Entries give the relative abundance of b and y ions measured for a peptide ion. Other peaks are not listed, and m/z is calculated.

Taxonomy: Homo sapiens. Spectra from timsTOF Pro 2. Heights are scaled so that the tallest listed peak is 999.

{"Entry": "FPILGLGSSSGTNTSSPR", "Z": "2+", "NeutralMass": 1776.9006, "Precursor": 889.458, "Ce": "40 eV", "mz": [358.213, 471.297, 528.318, 641.402, 661.326, 698.424, 785.456, 819.396, 872.488, 906.428, 959.520, 993.460, 1080.492, 1137.513, 1307.619, 1420.703], "abundance": [903, 573, 700, 967, 681, 732, 490, 999, 643, 604, 547, 744, 706, 802, 554, 255], "assignment": ["b3", "b4", "b5", "b6", "y6", "b7", "b8", "y8", "b9", "y9", "b10", "y10", "y11", "y12", "y14", "y15"]}

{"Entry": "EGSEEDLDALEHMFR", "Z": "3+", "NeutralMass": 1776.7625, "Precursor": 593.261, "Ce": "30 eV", "mz": [274.103, 403.146, 452.229, 453.228, 509.742, 566.284, 590.287, 623.798, 688.319, 719.329, 752.840, 796.357, 824.867, 832.413, 903.451, 1018.477], "abundance": [350, 571, 999, 631, 493, 677, 534, 815, 746, 907, 566, 539, 585, 295, 345, 571], "assignment": ["b3", "b4", "y7(2+)", "y3", "y8(2+)", "y9(2+)", "y4", "y10(2+)", "y11(2+)", "y5", "y12(2+)", "y13(2+)", "y14(2+)", "y6", "y7", "y8"]}

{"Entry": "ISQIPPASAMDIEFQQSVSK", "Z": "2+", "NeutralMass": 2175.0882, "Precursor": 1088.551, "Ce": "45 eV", "mz": [329.182, 420.245, 442.266, 539.319, 676.362, 707.409, 865.478], "abundance": [999, 649, 733, 621, 583, 677, 627], "assignment": ["b3", "y4", "b4", "b5", "y6", "b7", "b9"]}